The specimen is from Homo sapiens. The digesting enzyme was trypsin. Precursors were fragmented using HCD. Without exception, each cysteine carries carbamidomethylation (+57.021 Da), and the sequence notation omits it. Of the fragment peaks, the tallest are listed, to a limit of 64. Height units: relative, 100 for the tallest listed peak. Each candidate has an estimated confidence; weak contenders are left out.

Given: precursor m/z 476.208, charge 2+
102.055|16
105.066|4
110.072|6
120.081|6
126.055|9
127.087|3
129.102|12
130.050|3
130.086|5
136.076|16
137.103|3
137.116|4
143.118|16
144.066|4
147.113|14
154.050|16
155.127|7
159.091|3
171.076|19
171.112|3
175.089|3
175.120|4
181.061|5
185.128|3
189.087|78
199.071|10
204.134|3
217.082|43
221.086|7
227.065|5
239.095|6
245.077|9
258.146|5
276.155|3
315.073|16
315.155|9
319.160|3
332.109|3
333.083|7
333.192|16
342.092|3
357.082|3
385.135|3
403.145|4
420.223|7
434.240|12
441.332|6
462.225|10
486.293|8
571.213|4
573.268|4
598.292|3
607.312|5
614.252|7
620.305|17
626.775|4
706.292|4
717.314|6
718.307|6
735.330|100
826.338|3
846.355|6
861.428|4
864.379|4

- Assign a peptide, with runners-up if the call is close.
  SEN(deam)GETWK - 99%

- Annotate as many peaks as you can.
  E immonium = 102.055; y1-H2O = 129.102; y1-NH3 = 130.086; y1 = 147.113; W immonium = 159.091; a2 = 189.087; b2-H2O = 199.071; b2 = 217.082; internal EN(deam)-H2O = 227.065; internal EN(deam) = 245.077; b3 = 332.109; y2 = 333.192; internal N(deam)GET = 403.145; y3 = 434.240; y5 = 620.305; y6-H2O = 717.314; y6-NH3 = 718.307; y6 = 735.330; y7-H2O = 846.355; y7 = 864.379